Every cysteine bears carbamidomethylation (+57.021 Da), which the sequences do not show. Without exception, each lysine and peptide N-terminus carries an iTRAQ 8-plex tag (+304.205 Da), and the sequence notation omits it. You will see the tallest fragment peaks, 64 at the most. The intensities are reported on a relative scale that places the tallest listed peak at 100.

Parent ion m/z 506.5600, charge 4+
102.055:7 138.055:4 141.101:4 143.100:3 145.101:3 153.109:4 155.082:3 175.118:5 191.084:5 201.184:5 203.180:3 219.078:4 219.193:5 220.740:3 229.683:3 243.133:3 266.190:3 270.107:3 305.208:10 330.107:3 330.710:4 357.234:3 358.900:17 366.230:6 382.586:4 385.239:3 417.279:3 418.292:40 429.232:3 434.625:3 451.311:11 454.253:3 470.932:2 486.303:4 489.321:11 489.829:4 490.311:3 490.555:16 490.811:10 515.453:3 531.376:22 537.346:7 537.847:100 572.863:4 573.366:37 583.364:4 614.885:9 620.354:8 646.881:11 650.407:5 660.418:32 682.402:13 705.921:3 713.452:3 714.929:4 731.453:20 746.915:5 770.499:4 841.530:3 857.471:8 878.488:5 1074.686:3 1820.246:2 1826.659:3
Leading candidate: LLEAM[+15.9949]APGIISRK [0.99]
Modifications: oxidation on M5
Formula: C76[13C]14H159N23[15N]2O24S
Precursor mass error: -0.6 ppm
Share of listed intensity explained: 71%
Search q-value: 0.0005
Species: Phaeodactylum tricornutum
Observed mass: 2022.211 Da
Annotation:
- 102.055: immonium E
- 155.082: int. PG
- 191.084: int. AM[+15.9949]-CO
- 219.078: int. AM[+15.9949]
- 243.133: int. LE
- 305.208: whole tag
- 358.900: y7+++
- 418.292: b1+
- 451.311: y1+
- 489.321: y6++
- 490.555: prec-CH4SO++++
- 531.376: b2+
- 537.847: y7++
- 573.366: y8++
- 614.885: y9-CH4SO++
- 646.881: y9++
- 660.418: b3+
- 682.402: y10++
- 713.452: b4-H2O+
- 731.453: b4+
- 746.915: y11++
- 878.488: b5+
- 1074.686: y7+

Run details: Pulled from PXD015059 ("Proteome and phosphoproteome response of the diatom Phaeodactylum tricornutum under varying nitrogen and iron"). This sample is of Phaeodactylum tricornutum origin. The enzyme used for digestion was trypsin. Spectra from LTQ Orbitrap Velos.